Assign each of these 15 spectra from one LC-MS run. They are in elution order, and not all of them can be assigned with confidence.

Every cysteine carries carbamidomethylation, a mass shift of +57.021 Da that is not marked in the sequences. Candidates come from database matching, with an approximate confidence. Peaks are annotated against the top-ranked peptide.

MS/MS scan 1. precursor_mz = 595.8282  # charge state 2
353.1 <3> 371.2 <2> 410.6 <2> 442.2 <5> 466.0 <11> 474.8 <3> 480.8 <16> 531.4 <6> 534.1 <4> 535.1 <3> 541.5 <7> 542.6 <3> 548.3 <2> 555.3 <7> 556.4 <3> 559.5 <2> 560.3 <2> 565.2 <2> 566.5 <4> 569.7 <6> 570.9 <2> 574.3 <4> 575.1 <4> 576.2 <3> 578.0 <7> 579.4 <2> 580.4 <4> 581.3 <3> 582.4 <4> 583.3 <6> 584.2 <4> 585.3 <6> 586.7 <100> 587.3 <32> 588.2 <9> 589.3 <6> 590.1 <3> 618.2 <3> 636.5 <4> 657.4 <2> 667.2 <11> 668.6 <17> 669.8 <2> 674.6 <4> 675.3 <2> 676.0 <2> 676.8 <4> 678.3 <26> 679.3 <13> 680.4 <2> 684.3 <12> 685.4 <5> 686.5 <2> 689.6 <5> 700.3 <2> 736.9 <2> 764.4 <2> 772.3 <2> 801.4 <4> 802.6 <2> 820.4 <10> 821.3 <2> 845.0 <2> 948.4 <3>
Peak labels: 353.1 [b3-H2O], 371.2 [b3], 442.2 [y3], 555.3 [y4], 556.4 [y4 isotope], 586.7 [precursor-H2O²⁺], 667.2 [y5-NH3], 684.3 [y5], 685.4 [y5 isotope], 820.4 [y6], 821.3 [y6 isotope]
Interpretation: ELQK[Label:13C(6)15N(2)]ELQER[Label:13C(6)15N(4)]
P(correct): 0.99
Elemental formula: C37[13C]12H85N9[15N]6O18
Order not shown by the fragments: E1-Q3, Q7-R9

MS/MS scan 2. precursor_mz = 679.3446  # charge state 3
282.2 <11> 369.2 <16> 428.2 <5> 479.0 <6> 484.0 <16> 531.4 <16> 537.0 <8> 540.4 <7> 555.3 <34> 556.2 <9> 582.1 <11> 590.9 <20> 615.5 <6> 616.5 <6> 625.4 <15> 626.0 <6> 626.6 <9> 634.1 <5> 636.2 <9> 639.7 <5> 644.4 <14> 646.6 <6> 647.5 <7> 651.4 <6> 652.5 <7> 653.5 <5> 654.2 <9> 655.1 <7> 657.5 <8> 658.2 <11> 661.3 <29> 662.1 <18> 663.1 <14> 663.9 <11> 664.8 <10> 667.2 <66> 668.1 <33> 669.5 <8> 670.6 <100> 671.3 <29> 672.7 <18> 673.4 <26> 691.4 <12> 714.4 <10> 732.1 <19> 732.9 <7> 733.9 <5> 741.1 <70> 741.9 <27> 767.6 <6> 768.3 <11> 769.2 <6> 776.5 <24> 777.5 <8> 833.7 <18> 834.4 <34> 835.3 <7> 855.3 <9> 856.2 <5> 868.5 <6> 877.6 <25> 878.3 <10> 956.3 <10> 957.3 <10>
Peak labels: 479.0 [y8²⁺], 484.0 [b10²⁺], 531.4 [b11-H2O²⁺], 540.4 [b11²⁺], 555.3 [y5], 556.2 [y5 isotope], 651.4 [y6-NH3], 673.4 [precursor-H2O³⁺], 732.1 [b14-H2O²⁺], 741.1 [b14²⁺], 833.7 [y15²⁺], 956.3 [y8]
Interpretation: TNPGPVGETLLCQLSSYAK with an M+1 precursor
P(correct): 0.60
Also possible: none of these (confidence 0.40)

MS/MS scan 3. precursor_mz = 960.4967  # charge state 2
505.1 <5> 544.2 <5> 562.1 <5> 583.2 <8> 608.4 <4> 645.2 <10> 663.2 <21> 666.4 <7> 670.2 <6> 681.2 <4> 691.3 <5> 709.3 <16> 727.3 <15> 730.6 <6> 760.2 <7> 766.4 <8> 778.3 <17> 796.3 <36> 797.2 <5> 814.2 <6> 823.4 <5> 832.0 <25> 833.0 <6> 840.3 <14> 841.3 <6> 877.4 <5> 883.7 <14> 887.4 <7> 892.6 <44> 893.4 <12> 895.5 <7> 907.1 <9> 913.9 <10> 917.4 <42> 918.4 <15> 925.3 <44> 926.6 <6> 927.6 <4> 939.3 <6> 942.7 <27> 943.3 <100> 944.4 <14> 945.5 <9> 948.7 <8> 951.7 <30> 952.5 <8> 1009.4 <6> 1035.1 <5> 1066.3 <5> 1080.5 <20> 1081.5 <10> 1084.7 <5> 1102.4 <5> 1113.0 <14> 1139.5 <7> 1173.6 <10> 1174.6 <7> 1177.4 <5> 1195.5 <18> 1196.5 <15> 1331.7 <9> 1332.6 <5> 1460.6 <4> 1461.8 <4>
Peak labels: 608.4 [y5], 666.4 [y12²⁺], 709.3 [y6], 766.4 [y14²⁺], 832.0 [y15²⁺], 840.3 [b7], 841.3 [b7 isotope], 877.4 [y8-H2O], 883.7 [b16²⁺], 895.5 [y8], 925.3 [y16²⁺], 951.7 [precursor-H2O²⁺], 1009.4 [y9], 1080.5 [y10], 1081.5 [y10 isotope], 1195.5 [y11], 1196.5 [y11 isotope], 1331.7 [y12], 1332.6 [y12 isotope], 1460.6 [y13], 1461.8 [y13 isotope]
Interpretation: AWMAEK[Label:13C(6)15N(2)]DANSVTSSLR[Label:13C(6)15N(4)]K[Label:13C(6)15N(2)]
P(correct): 0.99
Elemental formula: C62[13C]18H132N16[15N]8O27S
Order not shown by the fragments: S10-V11, S13-R16

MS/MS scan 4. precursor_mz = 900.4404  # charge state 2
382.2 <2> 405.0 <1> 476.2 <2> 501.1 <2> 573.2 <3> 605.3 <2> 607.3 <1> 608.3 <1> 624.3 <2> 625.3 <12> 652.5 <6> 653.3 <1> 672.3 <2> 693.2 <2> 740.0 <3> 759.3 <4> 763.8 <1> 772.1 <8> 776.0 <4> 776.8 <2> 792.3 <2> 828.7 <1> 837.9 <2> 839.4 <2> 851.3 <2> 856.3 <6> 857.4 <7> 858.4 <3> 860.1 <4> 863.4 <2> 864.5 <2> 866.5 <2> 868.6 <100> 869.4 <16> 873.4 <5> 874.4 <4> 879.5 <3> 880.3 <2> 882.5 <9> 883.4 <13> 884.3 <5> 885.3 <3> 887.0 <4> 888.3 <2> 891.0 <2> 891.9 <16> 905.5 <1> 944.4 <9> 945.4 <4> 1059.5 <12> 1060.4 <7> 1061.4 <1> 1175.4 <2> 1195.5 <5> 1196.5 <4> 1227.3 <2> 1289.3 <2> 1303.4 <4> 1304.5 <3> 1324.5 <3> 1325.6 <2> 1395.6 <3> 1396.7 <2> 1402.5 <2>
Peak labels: 476.2 [b4], 573.2 [y5], 672.3 [y6], 759.3 [y7], 772.1 [y14²⁺], 856.3 [b7], 873.4 [y8], 944.4 [y9], 945.4 [y9 isotope], 1059.5 [y10], 1060.4 [y10 isotope], 1195.5 [y11], 1196.5 [y11 isotope], 1324.5 [y12], 1325.6 [y12 isotope], 1395.6 [y13], 1396.7 [y13 isotope]
Interpretation: AWM[Oxidation]AEK[Label:13C(6)15N(2)]DANSVTSSLR[Label:13C(6)15N(4)]
P(correct): 0.98
Elemental formula: C62[13C]12H120N16[15N]6O27S
Order not shown by the fragments: A1-W2, T12-R16

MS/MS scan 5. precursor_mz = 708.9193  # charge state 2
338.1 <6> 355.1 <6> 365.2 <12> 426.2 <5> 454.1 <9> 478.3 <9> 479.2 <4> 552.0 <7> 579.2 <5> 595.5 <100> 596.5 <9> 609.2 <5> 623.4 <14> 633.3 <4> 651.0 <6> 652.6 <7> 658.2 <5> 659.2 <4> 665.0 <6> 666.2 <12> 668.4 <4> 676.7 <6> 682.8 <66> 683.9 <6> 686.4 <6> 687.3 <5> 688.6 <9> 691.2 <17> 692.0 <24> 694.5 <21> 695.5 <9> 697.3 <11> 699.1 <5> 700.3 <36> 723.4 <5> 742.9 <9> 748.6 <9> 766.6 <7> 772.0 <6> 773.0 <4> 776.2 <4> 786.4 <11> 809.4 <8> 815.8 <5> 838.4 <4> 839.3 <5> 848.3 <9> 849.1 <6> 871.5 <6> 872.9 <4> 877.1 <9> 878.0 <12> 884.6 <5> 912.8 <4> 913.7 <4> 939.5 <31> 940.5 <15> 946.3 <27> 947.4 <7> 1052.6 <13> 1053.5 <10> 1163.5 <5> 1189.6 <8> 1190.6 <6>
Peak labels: 365.2 [b3], 478.3 [b4], 579.2 [b5], 595.5 [y11²⁺], 652.6 [y6], 694.5 [b6], 695.5 [b6 isotope], 700.3 [precursor-H2O²⁺], 723.4 [y7], 939.5 [y9], 940.5 [y9 isotope], 1052.6 [y10], 1053.5 [y10 isotope], 1163.5 [b11], 1189.6 [y11], 1190.6 [y11 isotope]
Interpretation: VQHITDATLAIVK[Label:13C(6)15N(2)]
P(correct): 0.99
Elemental formula: C57[13C]6H109N15[15N]2O19
Order not shown by the fragments: V1-Q2, T8-I11, V12-K13

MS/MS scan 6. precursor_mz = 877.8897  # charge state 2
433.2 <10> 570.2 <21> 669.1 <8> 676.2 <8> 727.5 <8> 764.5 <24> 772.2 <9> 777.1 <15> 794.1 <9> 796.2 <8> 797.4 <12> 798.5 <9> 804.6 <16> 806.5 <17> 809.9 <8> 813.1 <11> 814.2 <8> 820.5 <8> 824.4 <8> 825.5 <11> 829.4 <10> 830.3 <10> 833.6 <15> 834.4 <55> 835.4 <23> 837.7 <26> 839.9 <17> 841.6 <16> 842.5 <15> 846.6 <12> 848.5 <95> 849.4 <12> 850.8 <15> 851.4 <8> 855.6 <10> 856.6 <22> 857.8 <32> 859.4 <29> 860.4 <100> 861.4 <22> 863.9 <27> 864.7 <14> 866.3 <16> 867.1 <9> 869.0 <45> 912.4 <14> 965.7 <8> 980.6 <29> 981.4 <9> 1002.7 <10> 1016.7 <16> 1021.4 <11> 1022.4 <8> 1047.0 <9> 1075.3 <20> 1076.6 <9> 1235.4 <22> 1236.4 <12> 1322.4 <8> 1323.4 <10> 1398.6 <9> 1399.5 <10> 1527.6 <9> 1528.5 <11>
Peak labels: 433.2 [y3], 570.2 [y4], 764.5 [y11²⁺], 797.4 [y6], 869.0 [precursor-H2O²⁺], 912.4 [y7], 1075.3 [y8], 1235.4 [y9], 1236.4 [y9 isotope], 1322.4 [b10], 1398.6 [y10], 1527.6 [y11]
Interpretation: VQEYCYDNIHFMK[Label:13C(6)15N(2)]
P(correct): 0.90
Elemental formula: C72[13C]6H111N17[15N]2O23S2
Order not shown by the fragments: V1-Q2, N8-I9, F11-K13

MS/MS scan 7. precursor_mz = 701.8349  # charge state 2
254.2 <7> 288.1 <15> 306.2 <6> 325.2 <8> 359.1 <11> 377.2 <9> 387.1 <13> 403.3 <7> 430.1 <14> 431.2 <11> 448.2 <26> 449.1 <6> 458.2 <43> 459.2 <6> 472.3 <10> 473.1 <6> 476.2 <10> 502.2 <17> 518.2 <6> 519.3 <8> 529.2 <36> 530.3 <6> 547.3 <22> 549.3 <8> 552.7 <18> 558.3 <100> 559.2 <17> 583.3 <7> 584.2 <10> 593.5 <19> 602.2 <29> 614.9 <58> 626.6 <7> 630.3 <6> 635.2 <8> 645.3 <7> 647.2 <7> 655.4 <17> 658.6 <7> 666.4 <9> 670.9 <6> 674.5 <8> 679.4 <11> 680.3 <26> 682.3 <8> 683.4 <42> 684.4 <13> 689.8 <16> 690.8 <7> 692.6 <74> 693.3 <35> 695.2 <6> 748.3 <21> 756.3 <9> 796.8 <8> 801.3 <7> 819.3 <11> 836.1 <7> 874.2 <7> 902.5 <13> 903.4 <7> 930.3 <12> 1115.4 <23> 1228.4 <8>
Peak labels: 288.1 [b2 or y2], 403.3 [y3], 518.2 [y4], 549.3 [y10-H2O²⁺], 558.3 [y10²⁺], 584.2 [b5], 614.9 [y11²⁺], 630.3 [y5-NH3], 647.2 [y5], 692.6 [precursor-H2O²⁺], 748.3 [y6], 756.3 [b7], 801.3 [y7-H2O], 819.3 [y7], 1115.4 [y10 or b10], 1228.4 [b11]
Interpretation: [Carbamyl]-MLPQAATEDDIR
P(correct): 0.85
Also possible: none of these (confidence 0.15)
Elemental formula: C57H95N17O22S
Order not shown by the fragments: P3-A5, D10-I11

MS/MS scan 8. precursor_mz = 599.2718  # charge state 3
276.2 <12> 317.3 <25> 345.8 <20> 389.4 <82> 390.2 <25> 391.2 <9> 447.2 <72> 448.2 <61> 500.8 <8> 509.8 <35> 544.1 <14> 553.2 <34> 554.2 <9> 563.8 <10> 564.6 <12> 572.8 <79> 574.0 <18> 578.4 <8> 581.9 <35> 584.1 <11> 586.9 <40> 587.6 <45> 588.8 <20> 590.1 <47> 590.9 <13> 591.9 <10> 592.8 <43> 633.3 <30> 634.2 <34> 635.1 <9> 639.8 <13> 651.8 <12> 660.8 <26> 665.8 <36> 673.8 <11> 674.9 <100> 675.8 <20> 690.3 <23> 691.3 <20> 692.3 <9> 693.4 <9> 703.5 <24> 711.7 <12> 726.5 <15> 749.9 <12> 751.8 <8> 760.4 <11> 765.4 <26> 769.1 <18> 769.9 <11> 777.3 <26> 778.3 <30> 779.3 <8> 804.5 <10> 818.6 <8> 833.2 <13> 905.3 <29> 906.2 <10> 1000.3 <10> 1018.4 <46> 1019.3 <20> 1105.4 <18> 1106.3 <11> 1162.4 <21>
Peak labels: none
Interpretation: no peptide assigned

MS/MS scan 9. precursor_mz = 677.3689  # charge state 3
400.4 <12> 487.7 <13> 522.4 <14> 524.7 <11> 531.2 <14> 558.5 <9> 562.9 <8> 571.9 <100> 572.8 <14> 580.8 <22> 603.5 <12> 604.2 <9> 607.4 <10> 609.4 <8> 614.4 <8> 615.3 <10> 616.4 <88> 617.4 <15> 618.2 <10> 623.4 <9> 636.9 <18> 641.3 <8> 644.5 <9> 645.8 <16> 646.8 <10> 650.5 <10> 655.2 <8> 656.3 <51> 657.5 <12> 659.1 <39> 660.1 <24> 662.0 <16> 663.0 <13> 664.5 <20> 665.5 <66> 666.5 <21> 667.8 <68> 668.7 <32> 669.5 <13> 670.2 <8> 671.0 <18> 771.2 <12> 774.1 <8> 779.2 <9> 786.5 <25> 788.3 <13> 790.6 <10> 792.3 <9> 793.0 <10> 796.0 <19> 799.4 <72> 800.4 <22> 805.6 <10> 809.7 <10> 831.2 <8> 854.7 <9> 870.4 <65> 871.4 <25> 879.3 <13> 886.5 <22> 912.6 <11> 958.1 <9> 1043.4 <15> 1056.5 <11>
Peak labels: 487.7 [b10²⁺], 531.2 [b11²⁺], 571.9 [b12-H2O²⁺], 580.8 [b12²⁺], 603.5 [y5], 616.4 [b13²⁺], 771.2 [y15²⁺], 799.4 [y7], 800.4 [y7 isotope], 870.4 [y8], 871.4 [y8 isotope], 1056.5 [y10]
Interpretation: TSDVSQATLASVAPVFTVTK[Label:13C(6)15N(2)]
P(correct): 0.90
Elemental formula: C83[13C]6H148N20[15N]2O31
Order not shown by the fragments: T1-S5, Q6-A10, P14-V15, F16-K20

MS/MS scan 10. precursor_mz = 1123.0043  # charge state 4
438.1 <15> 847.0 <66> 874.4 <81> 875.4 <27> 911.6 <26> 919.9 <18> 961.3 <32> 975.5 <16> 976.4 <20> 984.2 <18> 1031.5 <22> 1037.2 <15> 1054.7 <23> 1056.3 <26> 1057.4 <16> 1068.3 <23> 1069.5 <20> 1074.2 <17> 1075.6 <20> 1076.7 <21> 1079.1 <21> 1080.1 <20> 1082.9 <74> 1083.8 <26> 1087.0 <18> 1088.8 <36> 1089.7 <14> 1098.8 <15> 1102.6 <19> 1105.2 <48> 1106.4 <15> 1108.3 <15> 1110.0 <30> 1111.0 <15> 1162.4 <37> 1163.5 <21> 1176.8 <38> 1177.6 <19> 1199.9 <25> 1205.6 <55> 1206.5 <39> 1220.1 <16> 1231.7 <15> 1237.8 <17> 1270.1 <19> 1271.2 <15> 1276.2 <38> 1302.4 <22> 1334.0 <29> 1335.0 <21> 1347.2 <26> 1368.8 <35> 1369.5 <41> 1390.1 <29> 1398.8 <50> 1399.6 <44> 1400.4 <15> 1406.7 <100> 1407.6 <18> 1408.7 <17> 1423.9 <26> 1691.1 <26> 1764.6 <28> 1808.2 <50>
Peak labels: 874.4 [y8], 875.4 [y8 isotope], 911.6 [y16²⁺], 919.9 [b16²⁺], 961.3 [y9], 976.4 [b9-H2O or y17²⁺], 1074.2 [b19-H2O²⁺], 1082.9 [b19²⁺], 1098.8 [y28³⁺], 1108.3 [y10], 1162.4 [y20²⁺], 1176.8 [b30³⁺], 1276.2 [y22²⁺], 1334.0 [b23²⁺], 1368.8 [b36³⁺], 1398.8 [b24²⁺], 1406.7 [b37³⁺], 1691.1 [y29²⁺ or b29²⁺], 1764.6 [b30²⁺], 1808.2 [b31²⁺]
Interpretation: FAESTEISELSHNFVM[Oxidation]VNLEDEEEPKDEDFSPDGGYIPR with an M+1 precursor
P(correct): 0.40
Also possible: FAESTEISELSHNFVM[Oxidation]VN[Deamidated]LEDEEEPKDEDFSPDGGYIPR (confidence 0.30); FAESTEISELSHN[Deamidated]FVM[Oxidation]VNLEDEEEPKDEDFSPDGGYIPR (confidence 0.10); none of these (confidence 0.20)

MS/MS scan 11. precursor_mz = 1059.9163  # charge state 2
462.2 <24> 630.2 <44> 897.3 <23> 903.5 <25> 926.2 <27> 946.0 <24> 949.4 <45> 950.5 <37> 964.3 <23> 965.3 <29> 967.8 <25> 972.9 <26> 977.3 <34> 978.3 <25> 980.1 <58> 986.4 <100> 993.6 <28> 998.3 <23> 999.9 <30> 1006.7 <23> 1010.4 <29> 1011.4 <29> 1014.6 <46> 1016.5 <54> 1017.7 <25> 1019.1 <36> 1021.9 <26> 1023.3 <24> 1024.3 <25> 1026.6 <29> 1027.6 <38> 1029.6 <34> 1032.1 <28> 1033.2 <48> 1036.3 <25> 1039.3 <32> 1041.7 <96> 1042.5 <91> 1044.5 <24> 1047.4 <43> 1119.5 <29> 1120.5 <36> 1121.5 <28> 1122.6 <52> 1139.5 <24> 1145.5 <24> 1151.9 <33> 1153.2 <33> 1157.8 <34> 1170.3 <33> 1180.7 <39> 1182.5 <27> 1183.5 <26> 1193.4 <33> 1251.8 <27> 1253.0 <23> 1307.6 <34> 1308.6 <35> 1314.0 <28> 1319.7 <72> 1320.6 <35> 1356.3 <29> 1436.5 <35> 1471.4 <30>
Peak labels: 462.2 [b4], 630.2 [b6-H2O], 926.2 [y8], 949.4 [b9], 1170.3 [y10], 1193.4 [b11], 1307.6 [b12], 1356.3 [y12], 1436.5 [b13], 1471.4 [y13]
Interpretation: [Carbamyl]-YAALSVDGEDENEGEDYAE
P(correct): 0.30
Also possible: none of these (confidence 0.70)

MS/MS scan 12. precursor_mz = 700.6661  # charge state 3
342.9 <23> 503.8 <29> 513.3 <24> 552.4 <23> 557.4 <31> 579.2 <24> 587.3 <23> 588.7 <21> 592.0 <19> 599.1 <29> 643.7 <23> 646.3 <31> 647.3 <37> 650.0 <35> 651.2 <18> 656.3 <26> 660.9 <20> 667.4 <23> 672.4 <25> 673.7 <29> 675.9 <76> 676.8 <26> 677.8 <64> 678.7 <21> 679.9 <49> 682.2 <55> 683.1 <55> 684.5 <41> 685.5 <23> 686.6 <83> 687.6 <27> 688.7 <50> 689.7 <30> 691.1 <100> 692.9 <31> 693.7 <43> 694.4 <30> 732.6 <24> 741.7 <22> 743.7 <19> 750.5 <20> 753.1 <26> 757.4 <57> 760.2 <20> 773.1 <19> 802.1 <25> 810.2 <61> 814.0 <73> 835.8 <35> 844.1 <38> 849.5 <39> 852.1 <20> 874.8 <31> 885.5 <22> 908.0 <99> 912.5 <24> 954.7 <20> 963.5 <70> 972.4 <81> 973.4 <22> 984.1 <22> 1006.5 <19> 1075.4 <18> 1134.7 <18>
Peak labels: 513.3 [y9²⁺], 587.3 [b5], 647.3 [y6], 650.0 [y12²⁺], 656.3 [b6-H2O], 757.4 [y14²⁺], 810.2 [y7], 814.0 [y15²⁺], 885.5 [b16²⁺], 908.0 [y17²⁺], 963.5 [b18²⁺], 972.4 [y18²⁺], 1075.4 [b10]
Interpretation: [Carbamyl]-LEGMLSQSVSSQYNMAGVR
P(correct): 0.85
Also possible: none of these (confidence 0.15)
Elemental formula: C86H142N26O31S2
Order not shown by the fragments: G3-M4, S6-Q7, S8-S10, S11-Q12, N14-A16, G17-V18

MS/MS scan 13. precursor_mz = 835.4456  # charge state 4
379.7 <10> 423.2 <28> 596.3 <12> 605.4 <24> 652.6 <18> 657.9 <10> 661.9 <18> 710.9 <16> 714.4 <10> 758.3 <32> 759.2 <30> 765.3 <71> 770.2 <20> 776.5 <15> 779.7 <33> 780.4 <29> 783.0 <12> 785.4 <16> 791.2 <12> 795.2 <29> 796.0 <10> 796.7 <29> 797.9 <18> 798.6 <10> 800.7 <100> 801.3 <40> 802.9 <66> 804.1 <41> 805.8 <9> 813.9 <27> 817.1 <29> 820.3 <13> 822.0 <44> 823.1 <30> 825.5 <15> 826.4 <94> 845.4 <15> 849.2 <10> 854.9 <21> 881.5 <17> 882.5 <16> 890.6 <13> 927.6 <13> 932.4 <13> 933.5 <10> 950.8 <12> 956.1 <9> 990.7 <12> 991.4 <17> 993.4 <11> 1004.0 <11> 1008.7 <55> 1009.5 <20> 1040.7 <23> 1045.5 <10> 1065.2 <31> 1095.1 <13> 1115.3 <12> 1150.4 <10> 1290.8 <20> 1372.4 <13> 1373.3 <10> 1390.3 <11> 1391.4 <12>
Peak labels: 596.3 [b7-NH3], 657.9 [b13²⁺], 758.3 [y6], 845.4 [y7], 1290.8 [b25²⁺]
Interpretation: GAGRSALGFWPTLAFLLCSFPAATSPCKILK with an M+1 precursor
P(correct): 0.45
Also possible: none of these (confidence 0.55)

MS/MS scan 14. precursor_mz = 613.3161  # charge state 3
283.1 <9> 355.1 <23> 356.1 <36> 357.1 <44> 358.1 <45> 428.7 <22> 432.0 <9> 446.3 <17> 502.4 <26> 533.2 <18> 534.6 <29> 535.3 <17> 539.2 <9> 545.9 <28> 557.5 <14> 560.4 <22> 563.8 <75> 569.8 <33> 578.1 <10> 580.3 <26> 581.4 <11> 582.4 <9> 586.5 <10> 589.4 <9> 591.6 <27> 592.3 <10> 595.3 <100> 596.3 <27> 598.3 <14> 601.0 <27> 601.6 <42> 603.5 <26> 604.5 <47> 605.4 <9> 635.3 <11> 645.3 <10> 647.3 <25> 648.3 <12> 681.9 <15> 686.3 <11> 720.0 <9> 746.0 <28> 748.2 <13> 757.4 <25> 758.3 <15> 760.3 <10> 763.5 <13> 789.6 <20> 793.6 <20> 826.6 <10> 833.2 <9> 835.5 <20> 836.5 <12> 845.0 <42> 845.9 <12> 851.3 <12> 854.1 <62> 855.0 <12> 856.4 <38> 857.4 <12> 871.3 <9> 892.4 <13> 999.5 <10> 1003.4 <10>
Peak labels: 428.7 [b8²⁺], 502.4 [b9²⁺], 533.2 [y5], 545.9 [b10²⁺], 589.4 [b11²⁺], 681.9 [b13²⁺], 686.3 [b6], 746.0 [b14²⁺], 748.2 [y7], 757.4 [b7], 758.3 [b7 isotope], 789.6 [b15²⁺], 835.5 [y8], 836.5 [y8 isotope], 845.0 [b16-H2O²⁺], 854.1 [b16²⁺], 856.4 [b8], 857.4 [b8 isotope], 1003.4 [b9]
Interpretation: QYAPLLAVFSSQGQSEL
P(correct): 0.90
Elemental formula: C83H128N20O27
Order not shown by the fragments: Q1-L6

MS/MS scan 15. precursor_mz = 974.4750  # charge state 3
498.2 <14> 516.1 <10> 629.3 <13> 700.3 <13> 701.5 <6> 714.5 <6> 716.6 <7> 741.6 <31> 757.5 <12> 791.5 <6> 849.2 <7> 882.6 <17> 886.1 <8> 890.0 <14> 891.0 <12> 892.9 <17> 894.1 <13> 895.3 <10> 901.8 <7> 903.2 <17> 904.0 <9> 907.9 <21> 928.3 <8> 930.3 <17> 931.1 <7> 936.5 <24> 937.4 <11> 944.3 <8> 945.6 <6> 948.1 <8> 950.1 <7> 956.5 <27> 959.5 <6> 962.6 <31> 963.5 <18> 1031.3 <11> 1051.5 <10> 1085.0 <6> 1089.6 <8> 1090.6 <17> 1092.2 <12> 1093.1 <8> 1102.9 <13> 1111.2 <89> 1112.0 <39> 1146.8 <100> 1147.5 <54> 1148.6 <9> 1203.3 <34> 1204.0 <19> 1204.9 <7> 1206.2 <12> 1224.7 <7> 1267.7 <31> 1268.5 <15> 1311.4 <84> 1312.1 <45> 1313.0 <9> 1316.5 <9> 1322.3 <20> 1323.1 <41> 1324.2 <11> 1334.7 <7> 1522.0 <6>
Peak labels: 757.5 [y13²⁺], 791.5 [y7], 892.9 [y16²⁺], 944.3 [b17²⁺], 956.5 [b9-H2O], 1031.3 [y18²⁺], 1111.2 [y19²⁺], 1146.8 [y20²⁺], 1203.3 [y21²⁺], 1224.7 [b11], 1267.7 [y22²⁺], 1311.4 [y23²⁺]
Interpretation: [Carbamyl]-ASVSELACIYSALILHDDEVTVTEDK
P(correct): 0.60
Also possible: none of these (confidence 0.40)

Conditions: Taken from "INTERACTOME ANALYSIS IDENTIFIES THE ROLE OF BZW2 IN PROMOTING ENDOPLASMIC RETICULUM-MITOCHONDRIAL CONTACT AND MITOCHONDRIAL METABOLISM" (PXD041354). The biological source of the sample is Homo sapiens. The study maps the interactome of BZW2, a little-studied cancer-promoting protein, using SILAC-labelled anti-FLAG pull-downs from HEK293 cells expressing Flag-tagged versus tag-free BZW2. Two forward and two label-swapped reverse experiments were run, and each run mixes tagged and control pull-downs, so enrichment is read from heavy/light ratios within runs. The sample: strain: HEK293; material: cells; genotype: stable BZW2 expression; extract: anti-FLAG immunoprecipitation. The proteins had been digested by trypsin. Fragmentation was carried out by CID, with Orbitrap Fusion as the instrument. Fragment m/z values are accurate only to about 0.5.